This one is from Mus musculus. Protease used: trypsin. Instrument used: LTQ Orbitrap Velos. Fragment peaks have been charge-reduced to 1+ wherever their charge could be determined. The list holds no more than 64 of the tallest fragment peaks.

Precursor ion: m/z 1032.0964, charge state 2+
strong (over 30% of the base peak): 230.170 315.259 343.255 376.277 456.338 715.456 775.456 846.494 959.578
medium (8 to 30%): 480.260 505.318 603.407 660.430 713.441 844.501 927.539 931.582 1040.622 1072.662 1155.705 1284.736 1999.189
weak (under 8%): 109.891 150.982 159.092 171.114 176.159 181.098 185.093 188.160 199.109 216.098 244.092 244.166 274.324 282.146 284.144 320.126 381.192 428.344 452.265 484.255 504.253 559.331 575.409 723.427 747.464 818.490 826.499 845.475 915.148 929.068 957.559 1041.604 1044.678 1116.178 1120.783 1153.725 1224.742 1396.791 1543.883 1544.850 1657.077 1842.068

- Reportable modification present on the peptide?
  Yes, the peptide has a TMT 6/10/11-plex tag on the N-terminus, oxidation on M9 and a TMT 6/10/11-plex tag on K14.

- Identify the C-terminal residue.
  Residue: lysine (K).

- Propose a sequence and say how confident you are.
  [TMT6plex]-LIFGDALLM[Oxidation]EPLEK[TMT6plex] (99%)

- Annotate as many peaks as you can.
  - y1+, 376.277
- y2+, 505.318
- y4+, 715.456
- y5+, 844.501
- b1+, 343.255
- b2+, 456.338
- b3+, 603.407
- b4+, 660.430
- b5+, 775.456
- b6+, 846.494
- b7+, 959.578
- b8+, 1072.662
- y6-CH4SO+, 927.539
- y7-CH4SO+, 1040.622
- y9-CH4SO+, 1224.742
- y11-CH4SO+, 1396.791
- b9-CH4SO+, 1155.705
- b10-CH4SO+, 1284.736
- a1+, 315.259
- a2+, 428.344
- a3+, 575.409
- a5+, 747.464
- a7+, 931.582
- int. GDA, 244.092
- int. FGD, 320.126
- intact tag, 230.170

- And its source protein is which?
  1-phosphatidylinositol 4,5-bisphosphate phosphodiesterase beta-1 (Plcb1, Q9Z1B3), residues 430 to 443; it is shared, with other genes numbering 1.

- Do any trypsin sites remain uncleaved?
  No missed cleavages.